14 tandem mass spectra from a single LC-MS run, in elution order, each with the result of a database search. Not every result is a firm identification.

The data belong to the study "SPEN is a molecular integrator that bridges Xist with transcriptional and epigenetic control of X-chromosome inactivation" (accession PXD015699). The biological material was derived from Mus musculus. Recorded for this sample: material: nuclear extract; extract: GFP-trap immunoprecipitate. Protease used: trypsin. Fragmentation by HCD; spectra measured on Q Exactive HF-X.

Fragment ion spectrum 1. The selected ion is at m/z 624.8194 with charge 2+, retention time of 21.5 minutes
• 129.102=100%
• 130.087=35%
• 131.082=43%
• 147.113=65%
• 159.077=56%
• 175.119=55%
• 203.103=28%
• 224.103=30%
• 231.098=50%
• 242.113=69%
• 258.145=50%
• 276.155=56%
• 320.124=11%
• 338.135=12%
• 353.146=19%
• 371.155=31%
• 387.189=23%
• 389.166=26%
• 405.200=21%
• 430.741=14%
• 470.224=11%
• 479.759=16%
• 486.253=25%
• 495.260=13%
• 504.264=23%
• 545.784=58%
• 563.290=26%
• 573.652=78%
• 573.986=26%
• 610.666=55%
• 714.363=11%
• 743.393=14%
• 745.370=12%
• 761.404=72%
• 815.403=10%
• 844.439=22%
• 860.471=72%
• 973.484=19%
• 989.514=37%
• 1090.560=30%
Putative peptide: GTTEVEKVEEK [firm, 99%]
Fragment ions: 129.102 is y1-H2O+, 130.087 is y1-NH3+, 131.082 is a2+, 147.113 is y1+, 159.077 is b2+, 203.103 is int TT, 231.098 is int TE, 242.113 is b3-H2O+, 258.145 is y2-H2O+, 276.155 is y2+, 371.155 is b4-H2O+, 387.189 is y3-H2O+, 389.166 is b4+, 405.200 is y3+, 430.741 is y7++, 470.224 is b5-H2O+, 486.253 is y4-H2O+, 495.260 is y8++, 504.264 is y4+, 545.784 is y9++, 743.393 is y6-H2O+, 745.370 is b7+, 761.404 is y6+, 844.439 is b8+, 860.471 is y7+, 973.484 is b9+, 989.514 is y8+, 1090.560 is y9+

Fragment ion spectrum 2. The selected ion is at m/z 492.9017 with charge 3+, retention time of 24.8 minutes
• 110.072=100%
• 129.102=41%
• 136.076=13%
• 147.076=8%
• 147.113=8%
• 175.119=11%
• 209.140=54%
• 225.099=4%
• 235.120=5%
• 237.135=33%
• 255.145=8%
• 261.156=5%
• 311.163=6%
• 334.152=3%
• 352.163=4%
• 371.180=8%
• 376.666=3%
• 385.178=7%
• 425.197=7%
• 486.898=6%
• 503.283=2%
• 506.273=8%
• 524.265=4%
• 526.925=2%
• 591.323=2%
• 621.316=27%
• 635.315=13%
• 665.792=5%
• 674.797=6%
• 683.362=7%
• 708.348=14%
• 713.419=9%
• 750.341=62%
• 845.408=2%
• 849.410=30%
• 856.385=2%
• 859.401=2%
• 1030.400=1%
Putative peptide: KGEESTHSPVFCR [firm, 99%]
Fragment ions: 110.072 is imm. H, 175.119 is y1+, 311.163 is y5++, 376.666 is b7-NH3++, 385.178 is b7++, 425.197 is y3+, 486.898 is p-H2O+++, 524.265 is y4+, 621.316 is y5+, 665.792 is y12-H2O++, 674.797 is y12++, 708.348 is y6+, 845.408 is y7+, 856.385 is b8+
Probably mixed in: HVDEFSPR (2+), giving 237.135 is b2+, 352.163 is b3+, 506.273 is y4+, 635.315 is y5+, 750.341 is y6+, 849.410 is y7+

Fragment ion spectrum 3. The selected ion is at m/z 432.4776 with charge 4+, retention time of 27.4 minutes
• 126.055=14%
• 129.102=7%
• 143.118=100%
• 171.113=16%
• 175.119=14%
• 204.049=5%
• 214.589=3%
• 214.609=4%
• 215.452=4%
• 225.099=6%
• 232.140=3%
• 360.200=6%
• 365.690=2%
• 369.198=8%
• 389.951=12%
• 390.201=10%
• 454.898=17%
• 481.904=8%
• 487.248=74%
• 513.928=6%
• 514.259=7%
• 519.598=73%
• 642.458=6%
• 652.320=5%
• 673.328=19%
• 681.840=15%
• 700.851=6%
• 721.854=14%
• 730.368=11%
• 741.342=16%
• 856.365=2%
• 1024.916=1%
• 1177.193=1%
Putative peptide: GLPPPPRRDWGEHGR [firm, 99%]
Fragment ions: 143.118 is a2+, 171.113 is b2+, 175.119 is y1+, 232.140 is y2+, 365.690 is y12++++, 369.198 is y3+, 389.951 is y13++++, 390.201 is y13++++ M+1, 454.898 is y11+++, 487.248 is y12+++, 519.598 is y13+++, 673.328 is y11-NH3++, 681.840 is y11++, 721.854 is y12-NH3++, 730.368 is y12++, 741.342 is y6+, 856.365 is y7+

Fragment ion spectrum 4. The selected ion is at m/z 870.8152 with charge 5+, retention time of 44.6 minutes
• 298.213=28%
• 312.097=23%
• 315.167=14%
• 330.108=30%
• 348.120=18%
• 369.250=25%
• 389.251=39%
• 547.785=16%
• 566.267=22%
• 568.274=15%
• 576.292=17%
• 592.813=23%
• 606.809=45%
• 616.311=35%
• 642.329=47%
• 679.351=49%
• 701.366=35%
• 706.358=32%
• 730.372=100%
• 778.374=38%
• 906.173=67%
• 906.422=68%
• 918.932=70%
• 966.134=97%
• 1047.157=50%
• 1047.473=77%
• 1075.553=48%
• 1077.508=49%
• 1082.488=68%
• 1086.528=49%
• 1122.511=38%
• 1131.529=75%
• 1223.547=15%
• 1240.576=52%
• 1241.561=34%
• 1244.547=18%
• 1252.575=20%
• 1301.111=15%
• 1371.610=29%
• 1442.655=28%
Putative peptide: KADNHLPDIAHAQSDGVDSTSQTDSRSDHLGHLNPEDTLR [good, 90%]
Fragment ions: 315.167 is b3+, 389.251 is y3+, 547.785 is y9++, 566.267 is b5+, 576.292 is y10++, 606.809 is b11++, 616.311 is y16+++, 642.329 is b12++, 679.351 is b6+, 701.366 is y12++, 706.358 is b13++, 730.372 is y6+, 1075.553 is b10+, 1252.575 is b24++

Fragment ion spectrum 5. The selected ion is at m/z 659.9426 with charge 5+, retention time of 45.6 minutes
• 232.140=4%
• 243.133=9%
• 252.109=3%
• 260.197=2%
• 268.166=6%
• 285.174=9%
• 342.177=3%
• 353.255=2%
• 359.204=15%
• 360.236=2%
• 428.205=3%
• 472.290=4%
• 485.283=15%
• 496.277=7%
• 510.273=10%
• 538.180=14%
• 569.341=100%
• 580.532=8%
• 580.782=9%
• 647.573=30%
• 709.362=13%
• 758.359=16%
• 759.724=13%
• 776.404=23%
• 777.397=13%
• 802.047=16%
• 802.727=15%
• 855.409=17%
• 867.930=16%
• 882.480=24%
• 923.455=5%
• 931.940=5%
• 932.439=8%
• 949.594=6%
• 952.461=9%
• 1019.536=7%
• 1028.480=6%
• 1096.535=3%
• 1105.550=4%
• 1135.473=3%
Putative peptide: QRQAILGDHPSSFRHDGYGSHGPLLPLPSR [good, 90%]
Fragment ions: 268.166 is int GPL, 285.174 is y5++, 342.177 is y3-NH3+, 359.204 is y3+, 472.290 is y4+, 510.273 is b9++, 569.341 is y5+, 759.724 is y21+++, 802.047 is b22+++, 882.480 is b8+, 923.455 is b16++, 949.594 is y9+, 1019.536 is b9+, 1096.535 is b20-H2O++

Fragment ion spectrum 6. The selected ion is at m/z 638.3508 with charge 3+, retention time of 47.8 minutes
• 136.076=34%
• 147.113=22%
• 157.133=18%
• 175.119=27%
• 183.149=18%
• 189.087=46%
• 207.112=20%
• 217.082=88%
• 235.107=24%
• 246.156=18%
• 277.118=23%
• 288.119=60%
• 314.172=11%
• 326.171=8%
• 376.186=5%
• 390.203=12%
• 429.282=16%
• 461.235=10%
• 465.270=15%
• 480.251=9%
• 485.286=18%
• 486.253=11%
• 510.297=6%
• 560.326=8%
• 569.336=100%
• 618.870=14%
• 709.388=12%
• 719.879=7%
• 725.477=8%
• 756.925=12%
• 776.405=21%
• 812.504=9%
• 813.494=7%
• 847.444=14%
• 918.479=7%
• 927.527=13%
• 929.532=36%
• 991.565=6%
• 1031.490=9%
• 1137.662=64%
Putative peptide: SEALEFVPIDSPKAPGKK [firm, 99%]
Fragment ions: 147.113 is y1+, 189.087 is a2+, 217.082 is b2+, 277.118 is int EF, 288.119 is b3+, 314.172 is int EAL, 326.171 is int PID, 376.186 is int EFV, 390.203 is int LEF, 429.282 is y4+, 560.326 is y11-H2O++, 569.336 is y11++, 618.870 is y12++, 756.925 is y14++, 812.504 is y8+, 927.527 is y9+, 1137.662 is y11+

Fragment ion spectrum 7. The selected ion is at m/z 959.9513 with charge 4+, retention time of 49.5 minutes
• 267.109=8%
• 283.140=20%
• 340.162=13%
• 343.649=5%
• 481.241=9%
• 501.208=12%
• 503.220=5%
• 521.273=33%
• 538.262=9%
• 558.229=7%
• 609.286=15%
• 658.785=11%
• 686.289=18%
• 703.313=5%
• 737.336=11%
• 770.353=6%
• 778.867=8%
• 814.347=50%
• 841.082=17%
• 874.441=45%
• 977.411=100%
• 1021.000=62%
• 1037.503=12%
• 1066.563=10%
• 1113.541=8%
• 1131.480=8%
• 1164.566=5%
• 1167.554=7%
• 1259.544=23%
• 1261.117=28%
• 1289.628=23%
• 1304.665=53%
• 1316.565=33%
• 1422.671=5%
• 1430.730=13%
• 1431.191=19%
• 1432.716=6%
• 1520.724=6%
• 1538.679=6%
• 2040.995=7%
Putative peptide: HEAYGQQYPGQGPPTGQPPYGGHQPGLYPQQPNYK [good, 90%]
Fragment ions: 267.109 is b2+, 283.140 is int PGQ, 340.162 is int QPN, 343.649 is b6++, 481.241 is int PPTGQ, 501.208 is b4+, 521.273 is y4+, 558.229 is b5+, 658.785 is b12++, 686.289 is b6+, 814.347 is b7+, 841.082 is y23+++, 874.441 is y7+, 977.411 is b8+, 1021.000 is y18++, 1037.503 is y8+, 1113.541 is y20++, 1131.480 is b10+, 1259.544 is b11+, 1261.117 is y23++, 1289.628 is y24++, 1304.665 is y11+, 1316.565 is b12+, 1432.716 is y12+, 2040.995 is y18+

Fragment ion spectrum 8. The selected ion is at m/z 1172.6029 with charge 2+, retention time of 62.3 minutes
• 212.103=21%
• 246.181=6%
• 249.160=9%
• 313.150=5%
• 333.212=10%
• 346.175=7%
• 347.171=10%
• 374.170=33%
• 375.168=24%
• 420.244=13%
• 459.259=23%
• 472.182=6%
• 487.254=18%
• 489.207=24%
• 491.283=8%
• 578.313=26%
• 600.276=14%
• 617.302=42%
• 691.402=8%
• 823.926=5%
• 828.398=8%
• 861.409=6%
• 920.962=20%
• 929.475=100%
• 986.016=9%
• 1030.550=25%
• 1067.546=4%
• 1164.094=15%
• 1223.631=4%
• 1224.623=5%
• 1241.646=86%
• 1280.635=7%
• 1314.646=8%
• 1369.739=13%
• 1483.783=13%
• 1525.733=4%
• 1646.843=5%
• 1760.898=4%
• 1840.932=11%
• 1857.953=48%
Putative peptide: (pyro)-QVYIPNYNKPNPNQISASSVK [firm, 99%]
Fragment ions: 212.103 is int PN, 246.181 is y2+, 333.212 is y3+, 346.175 is a3+, 374.170 is b3+, 375.168 is int PNY, 420.244 is y4+, 459.259 is a4+, 487.254 is b4+, 489.207 is int PNYN, 491.283 is y5+, 578.313 is y6+, 617.302 is int PNYNK, 691.402 is y7+, 823.926 is y15++, 861.409 is b7+, 920.962 is y17-NH3++, 929.475 is y17++, 986.016 is y18++, 1030.550 is y10+, 1067.546 is y19++, 1164.094 is p-NH3++, 1223.631 is y12-H2O+, 1224.623 is y12-NH3+, 1241.646 is y12+, 1314.646 is b11+, 1369.739 is y13+, 1483.783 is y14+, 1525.733 is b13+, 1646.843 is y15+, 1760.898 is y16+, 1857.953 is y17+

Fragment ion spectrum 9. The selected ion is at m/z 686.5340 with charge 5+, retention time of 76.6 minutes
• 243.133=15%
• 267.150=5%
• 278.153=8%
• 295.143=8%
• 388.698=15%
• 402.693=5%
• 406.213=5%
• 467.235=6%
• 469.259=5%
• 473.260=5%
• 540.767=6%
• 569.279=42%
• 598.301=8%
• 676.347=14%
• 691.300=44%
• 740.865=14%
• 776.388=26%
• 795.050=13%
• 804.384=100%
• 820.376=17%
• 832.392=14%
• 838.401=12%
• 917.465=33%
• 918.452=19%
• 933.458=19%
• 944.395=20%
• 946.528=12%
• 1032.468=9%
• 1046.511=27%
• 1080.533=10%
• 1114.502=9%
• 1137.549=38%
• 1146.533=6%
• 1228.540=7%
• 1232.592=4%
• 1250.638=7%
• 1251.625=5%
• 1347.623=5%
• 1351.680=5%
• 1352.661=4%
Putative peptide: SERSSSGLLEWDSKSDALETLGFLNHYQMK [firm, 99%]
Fragment ions: 243.133 is int LE, 278.153 is y2+, 402.693 is b8++, 406.213 is y3+, 467.235 is y7++, 540.767 is y8++, 569.279 is y4+, 676.347 is y11++, 691.300 is b7+, 740.865 is y12++, 776.388 is a8+, 795.050 is y20+++, 804.384 is b8+, 820.376 is y6+, 917.465 is b9+, 933.458 is y7+, 1046.511 is b10+, 1080.533 is y8+, 1137.549 is y9+, 1232.592 is b11+, 1250.638 is y10+, 1347.623 is b12+, 1351.680 is y11+

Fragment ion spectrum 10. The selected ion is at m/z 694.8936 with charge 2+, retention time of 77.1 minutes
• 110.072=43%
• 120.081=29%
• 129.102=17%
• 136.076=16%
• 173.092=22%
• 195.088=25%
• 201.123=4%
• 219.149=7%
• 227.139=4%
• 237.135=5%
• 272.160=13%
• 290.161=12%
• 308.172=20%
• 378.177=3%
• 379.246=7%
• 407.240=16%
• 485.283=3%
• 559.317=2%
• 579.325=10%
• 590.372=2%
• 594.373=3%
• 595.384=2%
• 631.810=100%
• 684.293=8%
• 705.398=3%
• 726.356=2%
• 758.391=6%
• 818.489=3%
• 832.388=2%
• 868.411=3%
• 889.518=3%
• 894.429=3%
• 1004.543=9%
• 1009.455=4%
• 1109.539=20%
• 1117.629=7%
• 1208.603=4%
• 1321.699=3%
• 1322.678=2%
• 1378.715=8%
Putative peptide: TAVLDAIDALMKK [good, 90%]
Fragment ions: 129.102 is y1-H2O+, 173.092 is b2+, 272.160 is b3+, 559.317 is y10++, 590.372 is y5+, 705.398 is y6+, 818.489 is y7+, 889.518 is y8+, 1004.543 is y9+, 1117.629 is y10+
Probably mixed in: HGLVPFAFVRFEDPRDAEDAIYGR (4+), giving 195.088 is b2+, 308.172 is b3+, 407.240 is b4+, 579.325 is y5+, 894.429 is y8+, 1009.455 is y9+

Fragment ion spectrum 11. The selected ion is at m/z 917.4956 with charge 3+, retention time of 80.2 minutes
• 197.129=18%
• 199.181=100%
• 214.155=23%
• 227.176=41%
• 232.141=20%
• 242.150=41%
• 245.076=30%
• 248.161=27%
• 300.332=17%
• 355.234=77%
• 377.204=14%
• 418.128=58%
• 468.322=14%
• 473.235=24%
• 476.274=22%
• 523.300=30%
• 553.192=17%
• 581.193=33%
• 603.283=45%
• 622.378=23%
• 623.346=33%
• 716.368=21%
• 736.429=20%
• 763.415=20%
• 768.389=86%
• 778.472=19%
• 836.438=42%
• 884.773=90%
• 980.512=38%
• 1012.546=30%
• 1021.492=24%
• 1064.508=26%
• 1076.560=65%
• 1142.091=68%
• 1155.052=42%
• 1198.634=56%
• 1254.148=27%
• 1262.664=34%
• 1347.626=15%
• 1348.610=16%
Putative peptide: LIQLMEEIMAEKENKTIIFVETK [good, 90%]
Fragment ions: 199.181 is a2+, 214.155 is int IQ-CO, 227.176 is b2+, 242.150 is int IQ, 248.161 is y2+, 355.234 is b3+, 377.204 is y3+, 468.322 is b4+, 473.235 is int ENKT, 476.274 is y4+, 623.346 is y5+, 736.429 is y6+, 1076.560 is y18++, 1142.091 is y19++, 1198.634 is y20++, 1254.148 is y21-NH3++, 1262.664 is y21++

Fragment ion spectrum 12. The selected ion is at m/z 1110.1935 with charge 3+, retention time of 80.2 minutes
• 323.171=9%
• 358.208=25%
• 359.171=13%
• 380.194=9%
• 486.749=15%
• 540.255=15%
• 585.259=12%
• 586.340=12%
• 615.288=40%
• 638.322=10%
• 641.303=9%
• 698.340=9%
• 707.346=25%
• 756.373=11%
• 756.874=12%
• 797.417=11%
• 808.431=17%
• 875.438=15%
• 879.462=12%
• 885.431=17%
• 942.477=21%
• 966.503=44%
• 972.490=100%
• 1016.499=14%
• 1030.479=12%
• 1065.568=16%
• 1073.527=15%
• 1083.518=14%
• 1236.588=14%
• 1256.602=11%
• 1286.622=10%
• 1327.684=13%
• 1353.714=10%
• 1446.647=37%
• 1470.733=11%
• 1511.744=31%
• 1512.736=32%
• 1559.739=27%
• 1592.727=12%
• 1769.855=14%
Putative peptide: SERPDLVFEEEDLPYEEEIMRNQFSVK [tentative, 60%]; alternatively anything else [tentative, 40%]
Fragment ions: 585.259 is b5+, 698.340 is b6+, 797.417 is b7+, 885.431 is y14++, 1030.479 is b17-H2O++, 1073.527 is b9+, 1446.647 is b12+, 1559.739 is b13+, 1769.855 is y14+

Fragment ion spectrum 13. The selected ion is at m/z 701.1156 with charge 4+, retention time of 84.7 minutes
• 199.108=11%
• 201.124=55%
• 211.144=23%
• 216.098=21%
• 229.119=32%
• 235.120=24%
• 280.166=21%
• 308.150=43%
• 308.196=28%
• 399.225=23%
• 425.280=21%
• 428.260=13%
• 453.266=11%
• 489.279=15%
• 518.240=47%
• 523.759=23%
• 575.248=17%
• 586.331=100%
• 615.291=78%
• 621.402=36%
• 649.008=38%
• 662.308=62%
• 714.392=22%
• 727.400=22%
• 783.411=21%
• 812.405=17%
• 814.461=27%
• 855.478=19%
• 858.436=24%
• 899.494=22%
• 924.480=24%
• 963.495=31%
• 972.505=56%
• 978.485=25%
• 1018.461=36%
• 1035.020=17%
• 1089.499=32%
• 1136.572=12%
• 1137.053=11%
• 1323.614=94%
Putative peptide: GIIDLTNMPPTILVPHAGGTSTPPMDR [good, 90%]
Fragment ions: 199.108 is int PT, 201.124 is int ID-CO, 216.098 is int TN, 229.119 is int ID, 235.120 is int PH, 308.150 is y5++, 399.225 is b4+, 518.240 is y4+, 615.291 is y5+, 621.402 is int PPTILV, 662.308 is y13++, 727.400 is b7+, 858.436 is b8+, 963.495 is y19-H2O++, 972.505 is y19++, 1018.461 is y10+, 1089.499 is y11+, 1136.572 is b11-NH3+, 1137.053 is y22-NH3++, 1323.614 is y13+

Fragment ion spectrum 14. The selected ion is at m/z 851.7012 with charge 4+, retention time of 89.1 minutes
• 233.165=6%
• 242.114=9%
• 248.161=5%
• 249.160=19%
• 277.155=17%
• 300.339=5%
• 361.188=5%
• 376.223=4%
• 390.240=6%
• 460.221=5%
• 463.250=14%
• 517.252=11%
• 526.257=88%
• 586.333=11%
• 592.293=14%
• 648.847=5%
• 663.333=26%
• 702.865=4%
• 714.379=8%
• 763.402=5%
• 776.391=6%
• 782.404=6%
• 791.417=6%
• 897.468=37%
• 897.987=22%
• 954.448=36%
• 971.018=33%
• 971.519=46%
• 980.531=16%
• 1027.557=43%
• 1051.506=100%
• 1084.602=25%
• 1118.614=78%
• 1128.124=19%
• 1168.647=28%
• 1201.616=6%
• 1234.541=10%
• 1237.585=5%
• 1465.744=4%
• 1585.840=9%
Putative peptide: LYLAVLSDRTPENLHAFLISVPGSFAESGATK [good, 90%]
Fragment ions: 242.114 is int PGS, 248.161 is y2+, 249.160 is a2+, 277.155 is b2+, 376.223 is y4+, 390.240 is b3+, 460.221 is int PGSFA, 463.250 is y5+, 517.252 is y11-H2O++, 526.257 is y11++, 592.293 is y6+, 663.333 is y7+, 897.468 is b16++, 954.448 is y10+, 971.018 is b17++, 971.519 is b17++ M+1, 1027.557 is b18++, 1051.506 is y11+, 1118.614 is b20-H2O++, 1168.647 is b21-NH3++, 1585.840 is b14+